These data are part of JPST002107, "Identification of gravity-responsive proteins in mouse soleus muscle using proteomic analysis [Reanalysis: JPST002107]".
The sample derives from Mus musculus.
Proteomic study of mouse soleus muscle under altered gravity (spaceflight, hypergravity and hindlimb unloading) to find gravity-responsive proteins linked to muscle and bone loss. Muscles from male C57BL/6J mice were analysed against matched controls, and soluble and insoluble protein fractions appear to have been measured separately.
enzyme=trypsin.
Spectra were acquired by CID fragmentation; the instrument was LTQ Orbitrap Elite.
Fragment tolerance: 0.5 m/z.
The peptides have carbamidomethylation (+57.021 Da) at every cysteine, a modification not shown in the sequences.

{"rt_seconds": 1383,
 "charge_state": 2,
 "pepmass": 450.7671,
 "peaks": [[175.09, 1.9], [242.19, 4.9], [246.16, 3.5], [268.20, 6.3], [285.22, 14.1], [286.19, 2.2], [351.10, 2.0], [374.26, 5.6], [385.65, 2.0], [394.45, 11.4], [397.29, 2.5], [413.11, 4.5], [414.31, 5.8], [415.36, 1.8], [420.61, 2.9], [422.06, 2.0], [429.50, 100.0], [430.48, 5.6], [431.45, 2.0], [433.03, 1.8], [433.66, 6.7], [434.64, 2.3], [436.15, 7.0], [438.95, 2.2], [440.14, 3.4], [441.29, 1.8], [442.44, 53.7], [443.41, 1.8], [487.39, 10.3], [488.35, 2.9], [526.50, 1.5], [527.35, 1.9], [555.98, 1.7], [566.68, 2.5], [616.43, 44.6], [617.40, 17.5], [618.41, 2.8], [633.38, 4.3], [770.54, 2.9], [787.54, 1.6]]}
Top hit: unassigned
Neutral mass: 899.520 Da